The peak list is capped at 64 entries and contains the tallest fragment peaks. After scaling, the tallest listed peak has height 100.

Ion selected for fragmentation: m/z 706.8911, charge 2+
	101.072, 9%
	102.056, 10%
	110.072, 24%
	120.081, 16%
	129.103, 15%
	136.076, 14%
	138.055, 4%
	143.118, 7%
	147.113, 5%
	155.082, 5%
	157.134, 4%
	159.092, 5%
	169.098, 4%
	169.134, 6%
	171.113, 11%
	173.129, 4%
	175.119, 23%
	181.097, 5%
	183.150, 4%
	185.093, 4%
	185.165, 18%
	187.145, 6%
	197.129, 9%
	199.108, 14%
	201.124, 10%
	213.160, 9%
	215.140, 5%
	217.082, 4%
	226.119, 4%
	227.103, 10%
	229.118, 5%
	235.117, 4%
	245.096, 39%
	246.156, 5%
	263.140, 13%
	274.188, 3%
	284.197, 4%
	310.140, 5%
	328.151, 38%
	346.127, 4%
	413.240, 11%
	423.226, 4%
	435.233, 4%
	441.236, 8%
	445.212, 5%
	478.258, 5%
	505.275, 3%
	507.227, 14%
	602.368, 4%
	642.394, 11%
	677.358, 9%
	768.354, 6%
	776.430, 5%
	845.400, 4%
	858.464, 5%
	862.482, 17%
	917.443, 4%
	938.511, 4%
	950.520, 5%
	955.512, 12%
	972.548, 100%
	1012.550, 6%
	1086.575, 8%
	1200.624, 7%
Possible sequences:
1. TPEIPVVSSVTGAR (confidence 0.99)
Formula: C61H105N17O21
Error: +0.4 ppm
Matched intensity: 39%
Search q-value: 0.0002
From protein: Erythronolide synthase, modules 1 and 2 (eryA2, A0ABY3YX09)
Observed mass: 1411.768 Da
Residues the ladder does not order: T1-P2, P5-V6, S8-G12
Fragment annotation:
	101.072, 9% = unknown
	102.056, 10% = imm E
	110.072, 24% = unknown
	120.081, 16% = unknown
	129.103, 15% = unknown
	136.076, 14% = unknown
	138.055, 4% = unknown
	143.118, 7% = unknown
	147.113, 5% = unknown
	155.082, 5% = unknown
	157.134, 4% = unknown
	159.092, 5% = unknown
	169.098, 4% = unknown
	169.134, 6% = unknown
	171.113, 11% = a2
	173.129, 4% = unknown
	175.119, 23% = y1
	181.097, 5% = b2-H2O
	183.150, 4% = unknown
	185.093, 4% = unknown
	185.165, 18% = unknown
	187.145, 6% = unknown
	197.129, 9% = unknown
	199.108, 14% = b2
	201.124, 10% = unknown
	213.160, 9% = unknown
	215.140, 5% = unknown
	217.082, 4% = unknown
	226.119, 4% = unknown
	227.103, 10% = unknown
	229.118, 5% = unknown
	235.117, 4% = unknown
	245.096, 39% = unknown
	246.156, 5% = y2
	263.140, 13% = unknown
	274.188, 3% = unknown
	284.197, 4% = unknown
	310.140, 5% = b3-H2O
	328.151, 38% = b3
	346.127, 4% = unknown
	413.240, 11% = a4
	423.226, 4% = b4-H2O
	435.233, 4% = unknown
	441.236, 8% = b4
	445.212, 5% = unknown
	478.258, 5% = unknown
	505.275, 3% = unknown
	507.227, 14% = unknown
	602.368, 4% = unknown
	642.394, 11% = unknown
	677.358, 9% = y7
	768.354, 6% = unknown
	776.430, 5% = y8
	845.400, 4% = unknown
	858.464, 5% = y9-NH3
	862.482, 17% = unknown
	917.443, 4% = unknown
	938.511, 4% = unknown
	950.520, 5% = unknown
	955.512, 12% = unknown
	972.548, 100% = y10
	1012.550, 6% = unknown
	1086.575, 8% = unknown
	1200.624, 7% = unknown

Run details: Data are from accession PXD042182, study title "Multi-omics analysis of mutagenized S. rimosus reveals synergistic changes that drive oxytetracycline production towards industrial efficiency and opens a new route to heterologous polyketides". Material from Streptomyces rimosus subsp. rimosus was analysed. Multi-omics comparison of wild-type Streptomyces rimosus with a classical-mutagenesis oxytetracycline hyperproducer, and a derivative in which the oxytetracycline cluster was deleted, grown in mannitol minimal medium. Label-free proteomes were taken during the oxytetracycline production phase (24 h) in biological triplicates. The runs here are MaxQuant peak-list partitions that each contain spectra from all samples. The sample: material: cells. Peptides were produced with trypsin as the protease. Tandem mass spectra were obtained on Q Exactive HF. Fragments with a clear isotope pattern were recalculated as singly charged ions.